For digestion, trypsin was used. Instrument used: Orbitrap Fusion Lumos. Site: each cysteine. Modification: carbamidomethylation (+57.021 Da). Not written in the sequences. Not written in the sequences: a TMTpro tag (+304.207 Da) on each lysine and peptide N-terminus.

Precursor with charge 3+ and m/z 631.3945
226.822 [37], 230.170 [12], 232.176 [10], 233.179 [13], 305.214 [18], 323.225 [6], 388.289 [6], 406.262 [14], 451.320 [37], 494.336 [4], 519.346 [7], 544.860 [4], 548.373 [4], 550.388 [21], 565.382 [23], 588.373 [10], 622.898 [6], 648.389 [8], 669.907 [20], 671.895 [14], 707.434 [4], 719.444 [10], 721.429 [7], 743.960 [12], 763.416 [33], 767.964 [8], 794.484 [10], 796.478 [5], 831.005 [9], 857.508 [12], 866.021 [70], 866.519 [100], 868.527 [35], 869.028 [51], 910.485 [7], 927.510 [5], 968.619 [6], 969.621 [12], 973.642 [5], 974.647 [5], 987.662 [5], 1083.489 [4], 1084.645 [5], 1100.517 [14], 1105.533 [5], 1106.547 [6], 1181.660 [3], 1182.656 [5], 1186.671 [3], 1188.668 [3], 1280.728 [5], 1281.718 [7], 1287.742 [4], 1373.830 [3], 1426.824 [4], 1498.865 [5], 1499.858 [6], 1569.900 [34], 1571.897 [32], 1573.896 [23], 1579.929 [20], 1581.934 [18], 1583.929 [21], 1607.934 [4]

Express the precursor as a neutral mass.
Neutral mass = 3 × (m/z − 1.00728) = 1891.162 Da.

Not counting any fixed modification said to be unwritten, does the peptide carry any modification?
No reportable modification.

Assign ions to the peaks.
cleaved tag 305.214; b1 406.262; y1 451.320; b2 519.346; y2 550.388; y4^2+ 565.382; y5^2+ 622.898; b3 648.389; b6^2+ 671.895; b7^2+ 721.429; y7^2+ 743.960; b4 763.416; b5 910.485; y6 1373.830

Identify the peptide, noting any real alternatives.
TLEDFKVK [near certain, 99%]

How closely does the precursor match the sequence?
m/z calculated: 631.3940. Resulting error: +0.9 ppm.

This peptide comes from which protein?
Outer membrane protein (Bd2767, Q6MJK8), residues 113 to 120.

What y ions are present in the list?
y1, y2, y4, y5, y6 and y7.

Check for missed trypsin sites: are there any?
Uncut after K6; total 1.